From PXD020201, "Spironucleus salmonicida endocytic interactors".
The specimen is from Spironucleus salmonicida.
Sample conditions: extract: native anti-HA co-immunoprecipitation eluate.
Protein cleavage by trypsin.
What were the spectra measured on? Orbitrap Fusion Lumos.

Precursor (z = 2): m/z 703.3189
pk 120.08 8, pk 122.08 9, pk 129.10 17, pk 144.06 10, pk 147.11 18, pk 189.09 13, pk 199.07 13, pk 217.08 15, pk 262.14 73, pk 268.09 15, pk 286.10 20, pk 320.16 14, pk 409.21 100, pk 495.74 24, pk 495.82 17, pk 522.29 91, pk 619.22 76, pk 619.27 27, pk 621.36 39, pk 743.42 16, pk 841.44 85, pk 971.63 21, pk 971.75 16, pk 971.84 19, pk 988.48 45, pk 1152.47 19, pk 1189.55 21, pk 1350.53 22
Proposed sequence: DTSNM[Oxidation]GYVLFDK
Conf.: confident
Modified residues: oxidation on M5
Theoretical neutral mass: 1404.6231 Da
Mass error: +0.1 ppm
Intensity explained: 66%
Backbone bonds with an ion: 8 of 11
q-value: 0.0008
Protein match: Polyadenylate-binding protein (SS50377_17927, V6LEA5)
Residues: 136-147
Protein's organism: Spironucleus salmonicida
Stretches of unproven order: D1-T2, S3-N4, G6-Y7
Ion assignments:
120.08 immonium F
129.10 y1-H2O
147.11 y1
189.09 a2
199.07 b2-H2O
217.08 b2
262.14 y2
286.10 b3-H2O
320.16 internal-GYV
409.21 y3
522.29 y4
621.36 y5
841.44 y7
988.48 y8
1189.55 y10